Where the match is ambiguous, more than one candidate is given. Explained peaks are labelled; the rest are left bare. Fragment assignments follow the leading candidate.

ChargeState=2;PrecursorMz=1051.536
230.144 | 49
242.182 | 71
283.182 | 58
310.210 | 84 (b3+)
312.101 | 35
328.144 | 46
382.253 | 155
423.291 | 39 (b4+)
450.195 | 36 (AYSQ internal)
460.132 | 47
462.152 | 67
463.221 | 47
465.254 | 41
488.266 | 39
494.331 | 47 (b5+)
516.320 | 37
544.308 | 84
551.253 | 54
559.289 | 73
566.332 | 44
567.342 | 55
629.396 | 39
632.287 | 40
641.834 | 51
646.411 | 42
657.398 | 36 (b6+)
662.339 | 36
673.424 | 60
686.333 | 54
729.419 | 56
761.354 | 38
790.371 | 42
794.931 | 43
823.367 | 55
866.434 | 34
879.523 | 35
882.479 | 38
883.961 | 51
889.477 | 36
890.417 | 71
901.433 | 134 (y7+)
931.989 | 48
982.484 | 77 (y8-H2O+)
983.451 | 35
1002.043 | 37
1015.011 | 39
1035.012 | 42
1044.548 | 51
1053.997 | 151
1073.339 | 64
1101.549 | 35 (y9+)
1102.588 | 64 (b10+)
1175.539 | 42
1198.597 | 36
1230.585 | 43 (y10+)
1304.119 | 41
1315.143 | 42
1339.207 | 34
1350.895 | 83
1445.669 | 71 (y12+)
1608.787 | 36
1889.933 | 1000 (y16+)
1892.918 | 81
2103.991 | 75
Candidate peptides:
  VLPLAYSQETVSFYEDLK	secure, 99%
Mods: none
Theoretical neutral mass: 2101.0619 Da
Bonds covered: 9 of 17
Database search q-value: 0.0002
Species: Homo sapiens
Precursor neutral mass: 2101.057 Da
Order taken from the database: V1-L2, S7-Q8, S12-K18

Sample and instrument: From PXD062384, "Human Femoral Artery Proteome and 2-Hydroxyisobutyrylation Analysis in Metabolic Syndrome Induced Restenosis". The sample was taken from Homo sapiens. The protein sample was treated with trypsin for digestion. For these measurements the instrument was timsTOF Pro. Processing: isotope clusters collapsed and converted to charge 1; other peaks left as measured.